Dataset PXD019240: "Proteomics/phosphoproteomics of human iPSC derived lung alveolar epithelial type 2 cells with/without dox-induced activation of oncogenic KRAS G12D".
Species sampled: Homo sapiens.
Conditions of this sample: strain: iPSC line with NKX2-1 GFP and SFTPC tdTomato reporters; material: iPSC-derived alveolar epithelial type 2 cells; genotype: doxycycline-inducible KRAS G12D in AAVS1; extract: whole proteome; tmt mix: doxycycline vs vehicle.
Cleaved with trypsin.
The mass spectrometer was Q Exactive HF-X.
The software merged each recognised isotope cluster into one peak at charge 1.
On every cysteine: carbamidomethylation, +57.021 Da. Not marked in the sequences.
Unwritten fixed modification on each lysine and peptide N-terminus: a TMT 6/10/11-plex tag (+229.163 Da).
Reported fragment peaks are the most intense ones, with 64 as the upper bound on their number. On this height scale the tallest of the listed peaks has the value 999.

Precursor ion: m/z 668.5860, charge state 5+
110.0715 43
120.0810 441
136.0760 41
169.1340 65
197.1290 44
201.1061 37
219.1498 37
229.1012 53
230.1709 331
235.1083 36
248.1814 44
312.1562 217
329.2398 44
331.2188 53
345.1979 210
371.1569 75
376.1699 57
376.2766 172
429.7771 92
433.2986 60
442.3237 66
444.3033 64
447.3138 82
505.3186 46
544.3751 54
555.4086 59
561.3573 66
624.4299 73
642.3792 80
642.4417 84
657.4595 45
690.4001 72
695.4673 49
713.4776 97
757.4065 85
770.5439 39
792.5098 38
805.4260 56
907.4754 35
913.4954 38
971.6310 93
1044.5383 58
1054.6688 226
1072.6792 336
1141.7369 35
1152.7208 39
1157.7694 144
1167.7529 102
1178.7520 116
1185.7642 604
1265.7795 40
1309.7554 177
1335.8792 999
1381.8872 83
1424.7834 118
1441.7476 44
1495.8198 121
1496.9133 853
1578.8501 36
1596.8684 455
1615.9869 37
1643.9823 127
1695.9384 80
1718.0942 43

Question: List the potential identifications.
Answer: N(+0.98)GVKITLPVDFVTADKFDENAK (99%)

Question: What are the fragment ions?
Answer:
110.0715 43 none
120.0810 441 immonium F
136.0760 41 none
169.1340 65 internal PV-CO
197.1290 44 internal PV
201.1061 37 none
219.1498 37 none
229.1012 53 none
230.1709 331 whole tag
235.1083 36 none
248.1814 44 none
312.1562 217 internal PVD
329.2398 44 none
331.2188 53 none
345.1979 210 b1
371.1569 75 none
376.1699 57 none
376.2766 172 y1
429.7771 92 b4(2+)
433.2986 60 none
442.3237 66 none
444.3033 64 none
447.3138 82 y2
505.3186 46 none
544.3751 54 none
555.4086 59 none
561.3573 66 y3
624.4299 73 none
642.3792 80 none
642.4417 84 none
657.4595 45 none
690.4001 72 y4
695.4673 49 none
713.4776 97 none
757.4065 85 none
770.5439 39 none
792.5098 38 none
805.4260 56 y5
907.4754 35 none
913.4954 38 y12-NH3(2+)
971.6310 93 b5
1044.5383 58 none
1054.6688 226 b6-H2O
1072.6792 336 b6
1141.7369 35 none
1152.7208 39 none
1157.7694 144 a7
1167.7529 102 b7-H2O
1178.7520 116 none
1185.7642 604 b7
1265.7795 40 b8-NH3
1309.7554 177 y7
1335.8792 999 none
1381.8872 83 b9
1424.7834 118 y8
1441.7476 44 none
1495.8198 121 y9
1496.9133 853 b10
1578.8501 36 y10-H2O
1596.8684 455 y10
1615.9869 37 a11
1643.9823 127 b11
1695.9384 80 y11
1718.0942 43 none